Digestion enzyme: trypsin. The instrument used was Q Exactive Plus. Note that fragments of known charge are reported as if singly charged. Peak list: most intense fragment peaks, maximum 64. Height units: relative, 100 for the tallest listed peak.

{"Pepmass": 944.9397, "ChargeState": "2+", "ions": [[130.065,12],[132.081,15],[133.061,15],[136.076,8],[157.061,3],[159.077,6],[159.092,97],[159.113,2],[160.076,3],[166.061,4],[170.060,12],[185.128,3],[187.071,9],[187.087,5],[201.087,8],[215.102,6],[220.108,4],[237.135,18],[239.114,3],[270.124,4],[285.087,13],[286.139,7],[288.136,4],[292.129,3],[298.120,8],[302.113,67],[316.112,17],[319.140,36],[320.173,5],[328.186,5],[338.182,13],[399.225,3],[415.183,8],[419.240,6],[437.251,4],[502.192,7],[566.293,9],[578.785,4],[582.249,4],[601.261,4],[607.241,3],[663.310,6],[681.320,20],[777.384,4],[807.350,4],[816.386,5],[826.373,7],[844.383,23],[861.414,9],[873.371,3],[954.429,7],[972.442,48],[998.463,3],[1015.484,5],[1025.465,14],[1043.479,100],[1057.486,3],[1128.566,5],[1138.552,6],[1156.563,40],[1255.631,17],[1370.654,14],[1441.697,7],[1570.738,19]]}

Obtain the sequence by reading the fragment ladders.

The neutral mass is 1887.865 Da for the 2+ precursor at m/z 944.9397.

We read the b series from the N-terminus, starting from a proton (1.007):
b2 237.135: +236.128 = perhaps H + V (order unknown)
b3 338.182: +101.047 = T
b4 437.251: +99.069 = V
b5 566.293: +129.042 = E
b6 681.320: +115.027 = D
b7 844.383: +163.063 = Y
b8 972.442: +128.059 = Q
b9 1043.479: +71.037 = A
b10 1156.563: +113.084 = L/I
b11 1255.631: +99.068 = V
b12 1370.654: +115.023 = D
b13 1441.697: +71.043 = A
b14 1570.738: +129.041 = E
Last b ion to whole peptide (MH+, less water): 300.12 = perhaps H + Y, or N + W (order unknown)

The steps fix [236.128]TVEDYQALVDAE[300.12], where a mass stands for residues that they leave open. Mass does not tell L from I, so L stands for either.

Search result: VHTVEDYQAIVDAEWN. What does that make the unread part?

236.128: VH, 236.127 by calculation
300.12: WN, 300.122 by calculation
Total: 1887.864 Da calculated, 1887.865 Da from the precursor.

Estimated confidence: 0.99
Peak annotations: 133.061 (y1) | 319.140 (y2) | 237.135 (b2) | 338.182 (b3) | 437.251 (b4) | 566.293 (b5) | 681.320 (b6) | 844.383 (b7) | 972.442 (b8) | 1043.479 (b9) | 1156.563 (b10) | 578.785 (b10(2+)) | 1255.631 (b11) | 1370.654 (b12) | 1441.697 (b13) | 1570.738 (b14) | 302.113 (y2-NH3) | 502.192 (y4-NH3) | 320.173 (b3-H2O) | 419.240 (b4-H2O) | 663.310 (b6-H2O) | 826.373 (b7-H2O) | 954.429 (b8-H2O) | 1025.465 (b9-H2O) | 1138.552 (b10-H2O) | 816.386 (a7) | 1015.484 (a9) | 1128.566 (a10) | 159.077 (internal DA-CO) | 185.128 (internal AI) | 187.071 (internal DA) | 201.087 (internal AE) | 215.102 (internal VD) | 239.114 (internal HT) | 286.139 (internal VDA) | 292.129 (internal YQ) | 316.112 (internal DAE) | 328.186 (internal IVD) | 399.225 (internal AIVD) | 415.183 (internal VDAE) | 136.076 (Y immonium) | 159.092 (W immonium)